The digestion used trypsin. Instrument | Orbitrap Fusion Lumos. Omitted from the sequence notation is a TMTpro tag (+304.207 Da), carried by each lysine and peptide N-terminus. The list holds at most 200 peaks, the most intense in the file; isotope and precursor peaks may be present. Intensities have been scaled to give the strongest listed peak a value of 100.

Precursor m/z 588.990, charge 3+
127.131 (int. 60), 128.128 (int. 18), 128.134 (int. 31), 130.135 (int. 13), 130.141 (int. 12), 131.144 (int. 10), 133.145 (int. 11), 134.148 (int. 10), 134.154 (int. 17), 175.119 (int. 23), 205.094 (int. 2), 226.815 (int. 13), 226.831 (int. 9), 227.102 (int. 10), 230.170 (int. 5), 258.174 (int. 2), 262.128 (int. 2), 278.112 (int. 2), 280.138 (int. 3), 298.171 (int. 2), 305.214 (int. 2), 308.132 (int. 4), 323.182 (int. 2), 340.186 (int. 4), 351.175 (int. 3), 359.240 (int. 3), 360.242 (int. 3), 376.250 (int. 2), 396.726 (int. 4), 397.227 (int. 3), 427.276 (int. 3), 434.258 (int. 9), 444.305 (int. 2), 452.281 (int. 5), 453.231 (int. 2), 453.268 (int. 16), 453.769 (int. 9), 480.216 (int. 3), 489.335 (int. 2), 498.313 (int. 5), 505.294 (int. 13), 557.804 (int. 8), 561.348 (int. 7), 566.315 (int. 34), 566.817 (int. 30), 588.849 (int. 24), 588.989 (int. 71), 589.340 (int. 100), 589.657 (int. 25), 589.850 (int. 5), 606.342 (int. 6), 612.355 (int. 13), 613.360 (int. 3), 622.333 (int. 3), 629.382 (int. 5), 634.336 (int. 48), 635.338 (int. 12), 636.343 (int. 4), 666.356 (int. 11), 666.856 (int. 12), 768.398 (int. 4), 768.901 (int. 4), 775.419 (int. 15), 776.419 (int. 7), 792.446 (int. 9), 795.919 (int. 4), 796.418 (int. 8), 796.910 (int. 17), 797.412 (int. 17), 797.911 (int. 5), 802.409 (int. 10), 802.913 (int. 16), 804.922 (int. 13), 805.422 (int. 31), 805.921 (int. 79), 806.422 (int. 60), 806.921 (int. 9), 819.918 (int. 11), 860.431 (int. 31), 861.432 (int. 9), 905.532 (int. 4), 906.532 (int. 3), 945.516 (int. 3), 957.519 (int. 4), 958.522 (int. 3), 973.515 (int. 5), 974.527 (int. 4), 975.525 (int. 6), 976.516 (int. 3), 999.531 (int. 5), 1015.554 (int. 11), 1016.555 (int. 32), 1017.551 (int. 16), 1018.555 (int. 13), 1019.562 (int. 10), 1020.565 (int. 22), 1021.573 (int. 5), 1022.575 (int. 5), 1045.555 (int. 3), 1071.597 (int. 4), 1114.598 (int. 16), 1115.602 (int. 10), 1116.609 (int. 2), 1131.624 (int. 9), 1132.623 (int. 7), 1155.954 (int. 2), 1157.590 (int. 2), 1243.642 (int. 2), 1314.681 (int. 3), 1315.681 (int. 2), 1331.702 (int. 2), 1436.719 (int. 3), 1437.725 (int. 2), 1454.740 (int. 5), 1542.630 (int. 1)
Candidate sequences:
1. EAEPEIYNAIRR (99%)
Formula: C71[13C]7H126N20[15N]2O24
Monoisotopic mass: 1763.9491 Da
Matched intensity: 56%
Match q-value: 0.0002
Measured neutral mass: 1763.948 Da
Marked peaks: 175.119 [y1+], 444.305 [y3+], 258.174 [y4++], 629.382 [y5+], 792.446 [y6+], 396.726 [y6++], 905.532 [y7+], 453.268 [y7++], 1131.624 [y9+], 566.315 [y9++], 1331.702 [y11+], 666.356 [y11++], 434.258 [b1+], 505.294 [b2+], 634.336 [b3+], 860.431 [b5+], 973.515 [b6+], 795.919 [b11++], 427.276 [y3-NH3+], 498.313 [y4-NH3+], 612.355 [y5-NH3+], 775.419 [y6-NH3+], 1016.555 [y8-H2O+], 1114.598 [y9-NH3+], 557.804 [y9-NH3++], 1243.642 [y10-NH3+], 1314.681 [y11-NH3+], 606.342 [a3+], 945.516 [a6+], 588.989 [precursor+++], 227.102 [int EP], 278.112 [int YN], 340.186 [int PEI], 305.214 [tag ion], 127.131 [reporter], 128.128 [reporter], 128.134 [reporter], 130.135 [reporter], 130.141 [reporter], 131.144 [reporter], 133.145 [reporter], 134.148 [reporter], 134.154 [reporter], 397.227 [y6++ iso1], 453.769 [y7++ iso1], 566.817 [y9++ iso1], 613.360 [y5-NH3+ iso1], 635.338 [b3+ iso1], 636.343 [b3+ iso2], 666.856 [y11++ iso1], 776.419 [y6-NH3+ iso1], 861.432 [b5+ iso1], 906.532 [y7+ iso1], 974.527 [b6+ iso1], 1017.551 [y8-H2O+ iso1], 1018.555 [y8-H2O+ iso2], 1019.562 [y8-H2O+ iso3], 1115.602 [y9-NH3+ iso1], 1116.609 [y9-NH3+ iso2], 1132.623 [y9+ iso1], 1315.681 [y11-NH3+ iso1]